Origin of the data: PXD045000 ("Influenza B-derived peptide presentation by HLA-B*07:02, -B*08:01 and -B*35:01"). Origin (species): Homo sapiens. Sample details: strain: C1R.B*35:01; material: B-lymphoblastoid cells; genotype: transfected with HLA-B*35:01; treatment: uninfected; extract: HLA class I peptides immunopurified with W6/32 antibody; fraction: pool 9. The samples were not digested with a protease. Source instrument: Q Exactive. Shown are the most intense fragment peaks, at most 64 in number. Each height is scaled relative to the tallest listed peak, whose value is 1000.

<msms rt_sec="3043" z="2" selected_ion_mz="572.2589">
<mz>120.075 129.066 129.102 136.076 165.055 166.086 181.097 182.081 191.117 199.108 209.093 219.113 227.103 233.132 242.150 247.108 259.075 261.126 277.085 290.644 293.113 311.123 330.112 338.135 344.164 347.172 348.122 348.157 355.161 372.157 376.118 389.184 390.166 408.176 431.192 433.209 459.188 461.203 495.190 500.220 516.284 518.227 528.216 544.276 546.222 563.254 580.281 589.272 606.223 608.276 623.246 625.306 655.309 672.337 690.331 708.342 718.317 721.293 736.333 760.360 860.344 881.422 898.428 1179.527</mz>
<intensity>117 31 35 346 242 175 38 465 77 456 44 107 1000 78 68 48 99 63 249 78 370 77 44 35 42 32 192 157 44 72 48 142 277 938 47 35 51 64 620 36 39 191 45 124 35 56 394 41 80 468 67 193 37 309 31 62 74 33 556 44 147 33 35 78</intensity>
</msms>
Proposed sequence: FAEM[Oxidation]IQPEY (prob. 98%)
Modifications: oxidation on M4
Theoretical neutral mass: 1142.4954 Da
Intensity explained: 80%
Bonds covered: 7 of 8
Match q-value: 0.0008
Taxon: Homo sapiens
Neutral mass: 1142.503 Da
Residues the ladder does not order: F1-A2
Peak annotations: 136.076: immonium Y, 182.081: y1, 191.117: a2, 199.108: int PE-28, 209.093: int PE-18, 219.113: b2, 227.103: int PE, 233.132: int M[Oxidation]I-28, 242.150: int IQ, 259.075: int EM[Oxidation]-18, 261.126: int M[Oxidation]I, 277.085: int EM[Oxidation], 293.113: y2-18, 311.123: y2, 330.112: int AEM[Oxidation]-18, 348.122: int AEM[Oxidation], 348.157: b3, 355.161: int QPE, 389.184: int M[Oxidation]IQ, 390.166: y3-18, 408.176: y3, 431.192: b4-64, 461.203: int AEM[Oxidation]I, 495.190: b4, 518.227: y4-18, 544.276: b5-64, 563.254: p-18^2, 580.281: a5, 608.276: b5, 672.337: b6-64, 708.342: a6, 718.317: b6-18, 736.333: b6, 898.428: b8-64